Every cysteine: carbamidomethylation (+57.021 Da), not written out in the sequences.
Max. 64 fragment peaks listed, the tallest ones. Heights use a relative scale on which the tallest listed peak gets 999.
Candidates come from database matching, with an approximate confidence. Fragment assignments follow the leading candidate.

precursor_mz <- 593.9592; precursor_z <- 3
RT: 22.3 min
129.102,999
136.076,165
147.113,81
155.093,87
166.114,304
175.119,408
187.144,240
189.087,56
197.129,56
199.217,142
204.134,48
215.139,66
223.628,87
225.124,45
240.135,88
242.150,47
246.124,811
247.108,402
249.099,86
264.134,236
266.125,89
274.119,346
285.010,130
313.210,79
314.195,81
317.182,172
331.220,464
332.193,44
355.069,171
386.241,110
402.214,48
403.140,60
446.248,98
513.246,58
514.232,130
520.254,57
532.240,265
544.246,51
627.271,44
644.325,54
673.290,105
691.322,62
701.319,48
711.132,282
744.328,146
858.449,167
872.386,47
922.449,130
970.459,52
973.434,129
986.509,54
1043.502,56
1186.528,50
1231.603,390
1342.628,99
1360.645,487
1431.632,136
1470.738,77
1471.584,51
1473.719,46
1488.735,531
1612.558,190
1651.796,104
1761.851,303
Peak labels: y1+ 175.119; y2+ 331.220; y2++ 166.114; y3+ 446.248; y3++ 223.628; y10+ 1231.603; y11+ 1360.645; y12+ 1488.735; y13+ 1651.796; y2-H2O+ 313.210; y2-NH3+ 314.195; y4-NH3+ 544.246; y5-NH3+ 673.290; y6-NH3+ 744.328; y7-NH3+ 872.386; y8-NH3+ 973.434; y11-H2O+ 1342.628; y12-H2O+ 1470.738; b2-H2O+ 274.119; b3-H2O+ 402.214; b4-NH3+ 532.240; b12-H2O+ 1431.632; a2+ 264.134; LQ internal 242.150; immonium Y 136.076
Match: QYKELQTQAEDDRR
Match confidence: very high, 99%
Chemical formula: C73H118N24O28
Theoretical neutral mass: 1778.8547 Da
Precursor mass error: +0.6 ppm
Intensity explained: 46%
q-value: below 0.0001
Residues the ladder does not order: L5-D11

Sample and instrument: The sample was obtained from Schistosoma mansoni. Sample conditions: material: esophageal fragment; time: adult, 45 days after mouse infection. Protease: trypsin.